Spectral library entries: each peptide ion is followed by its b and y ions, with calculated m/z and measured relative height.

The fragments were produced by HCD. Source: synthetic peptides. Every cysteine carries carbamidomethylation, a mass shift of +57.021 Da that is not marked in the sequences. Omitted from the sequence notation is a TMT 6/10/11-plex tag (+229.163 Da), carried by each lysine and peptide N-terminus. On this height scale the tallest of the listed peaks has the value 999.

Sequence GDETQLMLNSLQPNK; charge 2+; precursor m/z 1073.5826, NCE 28
376.276 160 y1
402.219 140 b2
531.261 60 b3
587.371 999 y3
632.309 50 b4
715.430 120 y4
760.367 120 b5
828.514 50 y5
873.452 200 b6
915.546 90 y6
1004.492 250 b7
1029.589 210 y7
1117.576 200 b8
1142.673 150 y8
1231.619 80 b9
1273.714 130 y9
1386.798 70 y10
1431.735 130 b11
1559.794 290 b12

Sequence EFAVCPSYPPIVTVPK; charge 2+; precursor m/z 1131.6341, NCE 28
359.213 70 b1
376.276 40 y1
473.328 999 y2
506.281 90 b2
540.355 60 y8 2+
572.397 90 y3
577.318 160 b3
673.445 110 y4
676.387 350 b4
772.513 120 y5
836.417 519 b5
982.650 40 y7
1020.502 150 b7
1079.703 589 y8
1183.566 649 b8
1426.851 220 y11
1586.881 70 y12
1589.823 50 b12
1789.940 90 b14

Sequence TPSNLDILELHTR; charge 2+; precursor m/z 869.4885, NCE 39
175.119 400 y1
276.167 130 y2
331.218 999 b1
413.226 190 y3
515.303 50 b3
526.310 430 y4
612.341 40 y10 2+
629.346 130 b4
655.352 70 y5
742.430 60 b5
768.436 110 y6
782.433 30 b12 2+
857.457 460 b6
881.520 519 y7
970.541 130 b7
996.547 130 y8
1083.625 80 b8
1109.631 50 y9
1212.667 130 b9
1223.674 40 y10
1310.706 60 y11
1325.751 40 b10
1407.759 340 y12

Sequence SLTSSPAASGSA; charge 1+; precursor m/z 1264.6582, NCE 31
317.202 190 b1
321.140 20 y4
392.178 40 y5
430.286 320 b2
531.334 430 b3
560.267 350 y7
618.366 529 b4
647.299 60 y8
705.398 999 b5
802.451 30 b6
873.488 470 b7
944.525 549 b8
1031.557 230 b9
1088.578 130 b10
1175.611 140 b11

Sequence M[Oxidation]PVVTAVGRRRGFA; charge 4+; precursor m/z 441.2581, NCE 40
364.212 20 y10 3+
377.206 999 b1
381.728 20 y6 2+
397.235 20 y11 3+
430.258 20 y12 3+
450.246 50 y4
459.773 60 y8 2+
462.609 10 y13 3+
490.296 10 b11 3+
495.291 100 y9 2+
545.815 380 y10 2+
573.327 110 b3
578.839 10 b9 2+
595.349 270 y11 2+
606.347 30 y5
644.883 20 y12 2+
672.395 10 b4
693.410 20 y13 2+

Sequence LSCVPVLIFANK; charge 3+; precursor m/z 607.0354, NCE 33
281.182 20 y3 2+
343.254 30 b1
354.716 70 y4 2+
376.276 250 y1
430.286 20 b2
490.319 759 y2
561.356 889 y3
590.317 230 b3
689.385 999 b4
708.424 919 y4
786.438 30 b5
821.508 260 y5
885.507 739 b6
934.592 110 y6
998.591 569 b7
1033.661 20 y7
1111.675 120 b8
1130.714 20 y8

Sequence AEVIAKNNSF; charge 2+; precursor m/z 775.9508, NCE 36
253.118 43 y2
301.207 322 b1
430.250 999 b2
529.318 870 b3
535.852 226 b6 2+
592.874 236 b7 2+
642.402 644 b4
649.895 344 b8 2+
693.411 193 b9 2+
713.440 473 b5
838.462 365 y5
909.499 601 y6
1022.583 451 y7
1121.652 215 y8
1250.694 204 y9

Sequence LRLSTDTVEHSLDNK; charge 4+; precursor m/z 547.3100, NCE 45
250.181 50 b2 2+
303.176 90 y3 2+
343.254 150 b1
350.239 50 b4 2+
376.276 480 y1
400.763 20 b5 2+
458.277 999 b6 2+
461.259 40 b10 3+
490.319 370 y2
508.801 470 b7 2+
558.335 270 b8 2+
563.295 50 y13 3+
585.819 20 y8 2+
605.346 320 y3
622.856 470 b9 2+
699.471 20 b4
718.430 110 y4
805.462 120 y5
915.546 200 b6
1016.594 120 b7
1071.563 20 y7
1115.662 40 b8
1244.705 50 b9

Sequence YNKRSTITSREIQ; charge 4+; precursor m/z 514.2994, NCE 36
147.076 999 y1
260.160 161 y2
340.883 580 b4 3+
369.894 97 b5 3+
393.234 193 b1
403.577 193 b6 3+
432.771 644 b3 2+
474.954 193 b8 3+
503.965 226 b9 3+
545.304 97 y4
599.012 258 b11 3+
632.336 419 y5
636.707 97 b12 3+
733.384 967 y6
755.443 64 b9 2+
846.468 226 y7
947.516 97 y8
1034.548 129 y9

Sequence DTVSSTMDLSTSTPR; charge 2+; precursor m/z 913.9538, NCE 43
175.119 240 y1
272.172 430 y2
345.197 999 b1
373.219 90 y3
446.245 539 b2
545.313 330 b3
561.299 100 y5
632.345 190 b4
648.331 70 y6
719.377 120 b5
761.415 599 y7
820.425 190 b6
951.465 60 b7
1066.492 480 b8
1282.594 110 y12
1482.710 70 y14

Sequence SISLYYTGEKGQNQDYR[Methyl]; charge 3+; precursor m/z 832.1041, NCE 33
189.135 120 y1
317.202 130 b1
352.198 999 y2
430.286 70 b2
517.318 80 b3
626.336 70 y8 2+
630.402 100 b4
719.368 50 y10 2+
793.466 120 b5
800.953 170 b10 2+
829.464 30 b11 2+
893.493 40 b12 2+
956.529 60 b6
1033.013 30 y15 2+
1057.577 30 b7
1072.057 300 b15 2+
1243.641 30 b9

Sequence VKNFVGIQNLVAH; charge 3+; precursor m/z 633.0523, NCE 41
156.077 999 y1
227.114 370 y2
326.182 40 y3
329.239 40 b1
343.752 30 b2 2+
400.773 100 b3 2+
474.308 260 b4 2+
523.842 280 b5 2+
552.352 869 b6 2+
608.895 440 b7 2+
672.924 549 b8 2+
686.497 20 b2
729.945 549 b9 2+
786.487 50 b10 2+
800.539 20 b3
947.608 50 b4
1046.676 40 b5
1103.698 60 b6
1216.782 40 b7